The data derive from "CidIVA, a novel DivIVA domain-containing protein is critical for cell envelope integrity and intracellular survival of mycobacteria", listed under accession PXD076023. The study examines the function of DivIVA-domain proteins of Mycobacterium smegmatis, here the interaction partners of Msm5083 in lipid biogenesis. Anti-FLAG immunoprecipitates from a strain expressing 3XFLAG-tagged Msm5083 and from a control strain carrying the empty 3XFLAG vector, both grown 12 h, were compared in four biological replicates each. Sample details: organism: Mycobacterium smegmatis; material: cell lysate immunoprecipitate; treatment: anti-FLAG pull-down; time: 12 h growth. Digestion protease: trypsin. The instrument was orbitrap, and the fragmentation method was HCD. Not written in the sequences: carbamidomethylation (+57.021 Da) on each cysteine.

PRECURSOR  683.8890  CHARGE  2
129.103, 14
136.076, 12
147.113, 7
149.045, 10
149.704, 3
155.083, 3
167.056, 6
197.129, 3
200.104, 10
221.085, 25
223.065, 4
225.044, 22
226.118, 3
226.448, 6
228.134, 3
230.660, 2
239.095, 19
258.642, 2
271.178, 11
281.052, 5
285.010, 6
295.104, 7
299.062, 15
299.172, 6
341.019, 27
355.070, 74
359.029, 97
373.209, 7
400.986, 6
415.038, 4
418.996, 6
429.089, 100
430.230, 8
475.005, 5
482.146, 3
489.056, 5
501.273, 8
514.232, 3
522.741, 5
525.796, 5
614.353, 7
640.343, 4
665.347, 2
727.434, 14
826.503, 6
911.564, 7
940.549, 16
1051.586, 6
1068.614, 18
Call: AAGVQNVLLAGPEK (very high, 99%)
Modified residues: none
Mass error: +1.3 ppm
Cleavages seen: 10 of 13
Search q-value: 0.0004
Observed mass: 1365.763 Da
Residues the ladder does not order: A1-G3, P12-E13
Interpreted peaks: 129.10 y1-H2O, 147.11 y1, 200.10 b3, 271.18 a4, 299.17 b4, 373.21 y3, 430.23 y4, 501.27 y5, 614.35 y6, 640.34 b7, 727.43 y7, 826.50 y8, 940.55 y9, 1051.59 y10-NH3, 1068.61 y10